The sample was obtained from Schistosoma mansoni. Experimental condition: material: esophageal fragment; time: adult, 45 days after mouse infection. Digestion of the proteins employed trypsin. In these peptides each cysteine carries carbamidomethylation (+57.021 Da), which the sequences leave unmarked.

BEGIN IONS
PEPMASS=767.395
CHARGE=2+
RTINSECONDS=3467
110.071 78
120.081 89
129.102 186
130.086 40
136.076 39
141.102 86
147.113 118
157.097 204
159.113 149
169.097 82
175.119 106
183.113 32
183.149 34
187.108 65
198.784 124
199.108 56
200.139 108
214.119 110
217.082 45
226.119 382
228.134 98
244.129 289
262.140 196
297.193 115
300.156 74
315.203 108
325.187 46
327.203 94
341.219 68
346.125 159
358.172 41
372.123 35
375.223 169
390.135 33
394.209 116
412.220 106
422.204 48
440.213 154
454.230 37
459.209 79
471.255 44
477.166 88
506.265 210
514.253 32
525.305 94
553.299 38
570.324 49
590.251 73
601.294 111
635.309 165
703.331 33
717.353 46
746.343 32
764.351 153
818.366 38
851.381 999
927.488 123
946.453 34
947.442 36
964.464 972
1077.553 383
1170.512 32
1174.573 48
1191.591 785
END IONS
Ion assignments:
147.113 y1
262.140 y2
375.223 y3
506.265 y4
635.309 y5
764.351 y6
851.381 y7
964.464 y8
1077.553 y9
1191.591 y10
157.097 b2
244.129 b3
570.324 b6
130.086 y1-NH3
746.343 y6-H2O
946.453 y8-H2O
947.442 y8-NH3
1174.573 y10-NH3
226.119 b3-H2O
325.187 b4-H2O
440.213 b5-NH3
553.299 b6-NH3
129.102 a2
159.113 internal SV-CO
169.097 internal SV-H2O
187.108 internal SV
200.139 internal NL-CO
214.119 internal VN
217.082 internal SE
228.134 internal NL
327.203 internal VNL
341.219 internal NLL
346.125 internal SEE
358.172 internal GSVN
372.123 internal EEM-H2O
390.135 internal EEM
459.209 internal LSEE
477.166 internal SEEM
Candidate sequences:
#1 VGSVNLLSEEMLDK 99%
Mods: none | Formula: C65H112N16O24S | Monoisotopic mass: 1532.7756 Da | Protein: Spectrin beta chain (A0A3Q0KNV9) | Position in protein: 910-923